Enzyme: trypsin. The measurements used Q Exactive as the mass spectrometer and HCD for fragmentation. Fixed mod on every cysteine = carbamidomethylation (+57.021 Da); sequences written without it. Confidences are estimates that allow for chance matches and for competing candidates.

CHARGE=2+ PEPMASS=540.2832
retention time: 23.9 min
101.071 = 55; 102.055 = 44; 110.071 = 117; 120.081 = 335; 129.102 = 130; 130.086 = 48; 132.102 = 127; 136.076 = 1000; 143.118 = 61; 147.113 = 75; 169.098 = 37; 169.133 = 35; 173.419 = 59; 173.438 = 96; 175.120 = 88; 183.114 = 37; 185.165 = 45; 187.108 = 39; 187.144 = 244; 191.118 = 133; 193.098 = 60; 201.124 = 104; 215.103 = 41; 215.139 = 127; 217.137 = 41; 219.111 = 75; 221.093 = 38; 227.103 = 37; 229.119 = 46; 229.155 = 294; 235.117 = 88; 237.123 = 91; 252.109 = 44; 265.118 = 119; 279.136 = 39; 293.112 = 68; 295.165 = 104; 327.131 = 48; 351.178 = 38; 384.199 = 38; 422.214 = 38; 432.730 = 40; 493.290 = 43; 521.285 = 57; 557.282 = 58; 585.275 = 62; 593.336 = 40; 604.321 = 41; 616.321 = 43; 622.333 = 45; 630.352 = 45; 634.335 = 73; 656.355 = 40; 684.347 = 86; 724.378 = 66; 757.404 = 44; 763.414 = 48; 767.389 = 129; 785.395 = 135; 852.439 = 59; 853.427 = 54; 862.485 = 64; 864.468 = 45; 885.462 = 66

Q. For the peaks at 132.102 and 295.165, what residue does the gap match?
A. The match is tyrosine (Y): gap 163.063, residue mass 163.063.

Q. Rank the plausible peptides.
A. YGLNHVTYL - 98%

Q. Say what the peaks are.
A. 132.102 (y1); 295.165 (y2); 221.093 (b2); 585.275 (b5); 684.347 (b6); 785.395 (b7); 767.389 (b7-18); 384.199 (b7-18^2); 193.098 (a2); 557.282 (a5); 656.355 (a6); 757.404 (a7); 351.178 (NHV internal); 422.214 (GLNH internal); 110.071 (H immonium); 136.076 (Y immonium)

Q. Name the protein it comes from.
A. Large ribosomal subunit protein eL8z (RPL7AA, P49692), residues 129 to 137; number of other genes with the same peptide: 4.